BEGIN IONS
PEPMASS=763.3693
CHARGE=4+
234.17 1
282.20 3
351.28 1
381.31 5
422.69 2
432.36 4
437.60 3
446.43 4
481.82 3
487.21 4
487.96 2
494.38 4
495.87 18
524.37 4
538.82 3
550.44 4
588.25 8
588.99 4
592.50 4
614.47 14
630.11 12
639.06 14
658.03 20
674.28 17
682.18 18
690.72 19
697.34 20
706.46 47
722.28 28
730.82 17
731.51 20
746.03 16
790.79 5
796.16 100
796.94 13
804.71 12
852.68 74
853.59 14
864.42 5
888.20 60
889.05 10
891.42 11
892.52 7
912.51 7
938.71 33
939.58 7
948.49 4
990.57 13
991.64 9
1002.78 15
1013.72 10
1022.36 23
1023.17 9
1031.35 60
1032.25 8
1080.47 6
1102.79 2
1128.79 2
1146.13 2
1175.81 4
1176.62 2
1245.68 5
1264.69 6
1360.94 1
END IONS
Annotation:
y14 2+ 796.16
y15 2+ 852.68
y16 2+ 888.20
y19 2+ 1031.35
y17 2+ 938.71
y12 2+ 658.03
b19 3+ 697.34
b8 2+ 495.87
b12 2+ 674.28
b13 2+ 730.82
b20 3+ 746.03
y18 2+ 1002.78
y11 2+ 614.47
b11 2+ 639.06
b8 990.57
b14 2+ 804.71
b7 891.42
b8 M+1 991.64
b10 2+ 588.25
b7 M+1 892.52
b16 2+ 912.51
y20 2+ 1080.47
y22 3+ 790.79
b7 2+ 446.43
y16 3+ 592.50
y9 2+ 550.44
Suggested sequence: WNHNEPLVGQTALFESGAHFNPSQGFR[Label:13C(6)15N(4)] (99%)
Calculated mass: 3049.4459 Da; Mass error: +0.7 ppm; Cleavages seen: 14 of 26; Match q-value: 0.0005; Protein match: Uncharacterized protein (NWMN_2045, A0A0H3K9S4); Protein positions: 17-43

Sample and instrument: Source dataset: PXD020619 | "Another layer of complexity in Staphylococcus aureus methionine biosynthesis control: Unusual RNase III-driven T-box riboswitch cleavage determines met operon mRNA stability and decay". The sample was sourced from Staphylococcus aureus subsp. aureus str. Newman. The sample: strain: Newman; material: cells; medium: chemically defined medium without methionine; treatment: methionine addition after methionine deprivation; dose: 10 mM methionine. The digestion used trypsin. Fragment masses are of low resolution, good to about 0.5 m/z.